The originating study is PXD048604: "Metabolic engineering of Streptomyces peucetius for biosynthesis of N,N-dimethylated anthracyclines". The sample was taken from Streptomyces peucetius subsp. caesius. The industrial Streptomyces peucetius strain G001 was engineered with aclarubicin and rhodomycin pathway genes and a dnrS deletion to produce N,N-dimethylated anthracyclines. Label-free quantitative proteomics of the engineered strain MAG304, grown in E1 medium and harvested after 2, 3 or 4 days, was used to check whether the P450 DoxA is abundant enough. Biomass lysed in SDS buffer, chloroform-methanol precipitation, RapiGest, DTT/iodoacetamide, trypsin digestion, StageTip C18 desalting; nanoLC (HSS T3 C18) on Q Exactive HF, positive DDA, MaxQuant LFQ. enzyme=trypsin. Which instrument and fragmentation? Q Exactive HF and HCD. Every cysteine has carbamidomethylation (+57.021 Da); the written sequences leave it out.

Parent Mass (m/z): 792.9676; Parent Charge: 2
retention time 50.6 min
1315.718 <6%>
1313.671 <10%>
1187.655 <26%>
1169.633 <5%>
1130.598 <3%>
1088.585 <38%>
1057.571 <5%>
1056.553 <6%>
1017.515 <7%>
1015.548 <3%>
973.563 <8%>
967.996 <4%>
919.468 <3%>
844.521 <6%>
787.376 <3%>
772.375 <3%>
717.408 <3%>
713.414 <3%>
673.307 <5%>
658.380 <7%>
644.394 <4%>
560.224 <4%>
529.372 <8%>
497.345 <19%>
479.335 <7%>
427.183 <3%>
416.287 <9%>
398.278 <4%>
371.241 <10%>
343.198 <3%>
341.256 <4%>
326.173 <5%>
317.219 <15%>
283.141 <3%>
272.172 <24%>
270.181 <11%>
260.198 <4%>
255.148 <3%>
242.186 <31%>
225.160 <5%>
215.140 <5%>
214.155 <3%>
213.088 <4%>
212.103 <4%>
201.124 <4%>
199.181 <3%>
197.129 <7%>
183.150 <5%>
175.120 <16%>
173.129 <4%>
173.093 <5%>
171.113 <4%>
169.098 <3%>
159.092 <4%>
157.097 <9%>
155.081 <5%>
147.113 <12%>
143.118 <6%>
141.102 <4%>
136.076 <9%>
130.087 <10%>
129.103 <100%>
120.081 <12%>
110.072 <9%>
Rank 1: GVLKVN[+0.9840]ETVDIVGIK, very high
Error: +4.6 ppm
Explained intensity: 63%
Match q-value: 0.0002
Taxon: Streptomyces peucetius
Stretches of unproven order: G1-V2, T8-V9
Marked peaks:
129.103	a2
1088.585	y10
242.186	a3
1187.655	y11
497.345	b5
317.219	y3
147.113	y1
270.181	b3
130.087	y1-NH3
416.287	y4
157.097	b2
529.372	y5
973.563	y9
479.335	b5-H2O
658.380	y12 2+
1056.553	b10
143.118	int GI-CO
844.521	y8
1169.633	b11
201.124	int TV
644.394	y6
398.278	b4
171.113	int GI
173.129	int TV-CO
341.256	int VLK
260.198	y2
343.198	int KVN[+0.9840]